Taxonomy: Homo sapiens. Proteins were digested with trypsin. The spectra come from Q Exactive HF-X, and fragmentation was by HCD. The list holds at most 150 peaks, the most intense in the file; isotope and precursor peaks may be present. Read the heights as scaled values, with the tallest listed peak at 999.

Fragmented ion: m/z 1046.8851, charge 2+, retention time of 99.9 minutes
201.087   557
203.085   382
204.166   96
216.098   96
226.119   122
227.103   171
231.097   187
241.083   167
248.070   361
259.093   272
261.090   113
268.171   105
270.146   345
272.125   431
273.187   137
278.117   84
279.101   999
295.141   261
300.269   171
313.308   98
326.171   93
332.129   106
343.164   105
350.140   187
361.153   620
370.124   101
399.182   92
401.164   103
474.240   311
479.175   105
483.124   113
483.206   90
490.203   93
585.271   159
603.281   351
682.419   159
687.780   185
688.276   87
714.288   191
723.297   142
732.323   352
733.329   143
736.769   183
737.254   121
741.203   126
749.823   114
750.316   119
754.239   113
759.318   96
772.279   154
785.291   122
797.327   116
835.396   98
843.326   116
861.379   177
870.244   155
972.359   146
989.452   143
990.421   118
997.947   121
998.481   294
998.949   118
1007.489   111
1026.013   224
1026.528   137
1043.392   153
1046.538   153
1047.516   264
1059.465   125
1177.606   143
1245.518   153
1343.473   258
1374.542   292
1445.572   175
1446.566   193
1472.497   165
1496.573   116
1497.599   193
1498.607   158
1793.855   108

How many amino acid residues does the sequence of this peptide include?
18 residues in total.

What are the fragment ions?
350.140  y3 +EAM
248.070  b2 +SC(+57.02)
361.153  b3 +L
474.240  b4 +L
603.281  b5 +E
732.323  b6 +E
861.379  b7 +E
990.421  b8 +E
1343.473  b11 +ES(+79.97)G
1472.497  b12 +E
203.085  y2-H2O
332.129  y3-H2O
585.271  b5-H2O
1245.518  b11-H3PO4
1374.542  b12-H3PO4
272.125  internal EAA
343.164  internal AAEA
401.164  internal EEAA
733.329  b6 13C

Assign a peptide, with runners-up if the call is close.
* SC(+57.02)LLEEEEES(+79.97)GEEAAEAM, 90%
* SC(+57.02)LLEEEEES(+79.97)GEEAAAEM, 5%

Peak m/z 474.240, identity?
The signal at m/z 474.240 corresponds to b4, namely the first 4 residues (SCLL), charge 1+.

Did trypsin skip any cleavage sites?
No missed sites.